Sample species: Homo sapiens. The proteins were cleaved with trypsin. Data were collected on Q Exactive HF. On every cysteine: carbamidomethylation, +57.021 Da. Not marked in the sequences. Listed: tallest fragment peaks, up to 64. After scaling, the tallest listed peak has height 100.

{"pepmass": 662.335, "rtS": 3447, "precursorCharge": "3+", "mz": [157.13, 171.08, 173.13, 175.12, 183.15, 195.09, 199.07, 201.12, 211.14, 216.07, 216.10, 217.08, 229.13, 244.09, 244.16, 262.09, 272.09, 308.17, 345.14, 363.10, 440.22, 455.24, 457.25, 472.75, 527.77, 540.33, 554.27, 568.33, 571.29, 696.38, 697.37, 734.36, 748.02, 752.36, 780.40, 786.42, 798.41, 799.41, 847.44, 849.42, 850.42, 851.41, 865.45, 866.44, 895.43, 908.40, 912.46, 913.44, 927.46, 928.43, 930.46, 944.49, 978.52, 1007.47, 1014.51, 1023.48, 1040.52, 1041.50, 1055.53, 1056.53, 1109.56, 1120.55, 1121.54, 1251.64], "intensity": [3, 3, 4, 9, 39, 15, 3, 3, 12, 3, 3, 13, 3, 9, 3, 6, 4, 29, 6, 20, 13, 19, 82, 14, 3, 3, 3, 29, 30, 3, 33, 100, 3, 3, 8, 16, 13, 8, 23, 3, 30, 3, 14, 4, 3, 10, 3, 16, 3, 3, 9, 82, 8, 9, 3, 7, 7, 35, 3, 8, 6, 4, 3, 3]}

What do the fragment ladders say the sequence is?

The 3+ precursor at m/z 662.335 corresponds to a neutral mass of 1983.983 Da.

y series read C-terminus first; origin at water plus a proton (19.018):
y1 175.12: +156.10 = R
y? 457.25: +282.13 = a stretch that the mass alone does not identify
y? 571.29: +114.04 = N
y? 734.36: +163.07 = Y
y? 847.44: +113.08 = L/I
y? 944.49: +97.05 = P
Step from the last y ion to MH+: 1040.50 = a stretch that the mass alone does not identify

The b series goes from the N-terminus, and its starting value is a proton (1.007):
b2 195.09: +194.08 = possibly G + H (order not shown)
b3 308.17: +113.08 = L/I
b4 455.24: +147.07 = F
b5 568.33: +113.09 = L/I
b6 697.37: +129.04 = maybe E
b7 798.41: +101.04 = T
b8 913.44: +115.03 = D
b9 1041.50: +128.06 = Q
b11 1251.64: +210.14 = possibly L/I + P (order not shown)

Result: <194.08>LFL<129.04>TDQPLYN<282.13>R, incomplete where a mass is shown. L is written for L/I.

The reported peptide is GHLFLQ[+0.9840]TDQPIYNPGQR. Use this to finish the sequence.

Gap 194.08 -> GH (194.080)
Gap 129.04 -> Q[+0.9840] (129.043)
Gap 282.13 -> PGQ (282.133)
Total: 1983.980 Da calculated, 1983.983 Da from the precursor.

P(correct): 98%
Labelled peaks:
175.12: y1
183.15: int. PI-CO
195.09: b2
199.07: int. TD-H2O
211.14: int. PI
216.10: int. DQ-CO
217.08: int. TD
229.13: y4^2
244.09: int. DQ
308.17: b3
345.14: int. TDQ
440.22: y4-NH3
455.24: b4
457.25: y4
472.75: y8^2
540.33: a5
554.27: y5-NH3
568.33: b5
571.29: y5
697.37: b6
734.36: y6
780.40: b7-H2O
798.41: b7
847.44: y7
895.43: b8-H2O
913.44: b8
927.46: y8-NH3
944.49: y8
1023.48: b9-H2O
1041.50: b9
1055.53: y9-NH3
1251.64: b11